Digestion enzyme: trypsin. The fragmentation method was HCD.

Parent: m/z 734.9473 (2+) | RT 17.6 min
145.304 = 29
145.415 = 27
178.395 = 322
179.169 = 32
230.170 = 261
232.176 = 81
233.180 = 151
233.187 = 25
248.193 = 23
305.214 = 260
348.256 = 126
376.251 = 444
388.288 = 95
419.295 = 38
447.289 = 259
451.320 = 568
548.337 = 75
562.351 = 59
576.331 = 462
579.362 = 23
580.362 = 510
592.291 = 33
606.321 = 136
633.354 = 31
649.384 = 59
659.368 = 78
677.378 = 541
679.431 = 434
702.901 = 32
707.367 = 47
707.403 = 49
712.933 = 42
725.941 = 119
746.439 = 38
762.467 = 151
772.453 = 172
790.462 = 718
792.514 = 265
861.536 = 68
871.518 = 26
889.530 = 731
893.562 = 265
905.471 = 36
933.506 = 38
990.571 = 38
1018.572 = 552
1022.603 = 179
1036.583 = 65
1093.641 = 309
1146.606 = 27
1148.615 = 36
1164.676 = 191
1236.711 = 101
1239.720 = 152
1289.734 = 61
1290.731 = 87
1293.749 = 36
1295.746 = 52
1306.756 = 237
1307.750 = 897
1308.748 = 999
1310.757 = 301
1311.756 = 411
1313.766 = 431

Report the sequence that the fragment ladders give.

The neutral mass calculated from the precursor m/z 734.9473 and charge 2+ is 1467.880 Da.

y ions, from the C-terminus, starting at water plus a proton (19.018):
y1 451.320: +432.302 = K(+304.21)
y2 580.362: +129.042 = E
y3 679.431: +99.069 = V
y4 792.514: +113.083 = L/I
y5 893.562: +101.048 = T
y6 1022.603: +129.041 = E
y7 1093.641: +71.038 = A
From the final y ion to the full peptide (MH+): 375.25 = A with the terminal +304.21

b series from the N-terminal end, starting value H+ (1.007):
b1 376.251: +375.244 = A with the terminal +304.21
b2 447.289: +71.038 = A
b3 576.331: +129.042 = E
b4 677.378: +101.047 = T
b5 790.462: +113.084 = L/I
b6 889.530: +99.068 = V
b7 1018.572: +129.042 = E
Delta (MH+ - H2O - last b): 432.30 = K(+304.21)

With a calculated mass of 1467.879 Da, [TMTpro]-AAETLVEK[TMTpro] is the matched peptide. Note that the steps do not separate L from I.

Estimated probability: 0.99
Peaks accounted for:
cleaved tag: 305.214
a1: 348.256
b1: 376.251
a2: 419.295
b2: 447.289
y1: 451.320
a3: 548.337
y2-H2O: 562.351
b3: 576.331
y2: 580.362
a4: 649.384
b4-H2O: 659.368
b4: 677.378
y3: 679.431
precursor-H2O++: 725.941
a5: 762.467
b5-H2O: 772.453
b5: 790.462
y4: 792.514
a6: 861.536
b6-H2O: 871.518
b6: 889.530
y5: 893.562
b7: 1018.572
y6: 1022.603
y7: 1093.641